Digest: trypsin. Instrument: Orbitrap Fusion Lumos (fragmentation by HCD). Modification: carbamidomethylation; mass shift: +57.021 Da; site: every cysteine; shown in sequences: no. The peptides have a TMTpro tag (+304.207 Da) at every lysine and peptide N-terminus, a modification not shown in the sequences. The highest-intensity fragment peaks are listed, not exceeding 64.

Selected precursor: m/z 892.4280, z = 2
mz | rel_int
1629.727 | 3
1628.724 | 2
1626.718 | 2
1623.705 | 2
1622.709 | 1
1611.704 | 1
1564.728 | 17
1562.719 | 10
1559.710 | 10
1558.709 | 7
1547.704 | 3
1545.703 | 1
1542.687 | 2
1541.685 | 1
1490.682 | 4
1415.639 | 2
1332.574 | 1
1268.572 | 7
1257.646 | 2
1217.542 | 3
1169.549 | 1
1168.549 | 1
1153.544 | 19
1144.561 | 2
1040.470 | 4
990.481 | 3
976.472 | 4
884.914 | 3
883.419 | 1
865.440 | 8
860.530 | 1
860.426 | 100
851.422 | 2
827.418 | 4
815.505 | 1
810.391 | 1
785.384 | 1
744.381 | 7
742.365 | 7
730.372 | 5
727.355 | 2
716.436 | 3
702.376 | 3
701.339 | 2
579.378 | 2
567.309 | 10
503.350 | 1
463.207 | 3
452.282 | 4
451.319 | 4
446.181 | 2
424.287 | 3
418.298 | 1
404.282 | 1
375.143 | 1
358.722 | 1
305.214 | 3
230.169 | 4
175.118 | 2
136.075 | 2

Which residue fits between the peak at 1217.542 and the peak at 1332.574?
The interval measures 115.032 and matches aspartate (D), residue mass 115.027.

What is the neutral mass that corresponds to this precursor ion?
Subtract 1.00728 from the m/z and multiply the result by 2: 1782.841 Da.

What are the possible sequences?
FDYYM[Oxidation]PAIAGCR
How sure: 99%

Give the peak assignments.
mz,ion
175.12,y1
463.21,y4
744.38,y7
1217.54,y10
1332.57,y11
452.28,b1
567.31,b2
730.37,b3
1040.47,b5
375.14,y3-17
446.18,y4-17
727.36,y7-17
827.42,y8-64
990.48,y9-64
1153.54,y10-64
1268.57,y11-64
976.47,b5-64
1144.56,b7-64
1257.65,b8-64
424.29,a1
702.38,a3
860.43,precursor-64^2+
883.42,precursor-18^2+
136.08,immonium Y
305.21,whole tag

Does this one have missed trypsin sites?
No missed cleavages.

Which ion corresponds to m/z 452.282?
The annotation at m/z 452.282 is b1, which stands for the first residue (F), charge 1+.

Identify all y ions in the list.
y1, y4, y7, y10 and y11.

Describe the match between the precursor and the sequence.
Error +1.1 ppm vs. calculated m/z 892.4270.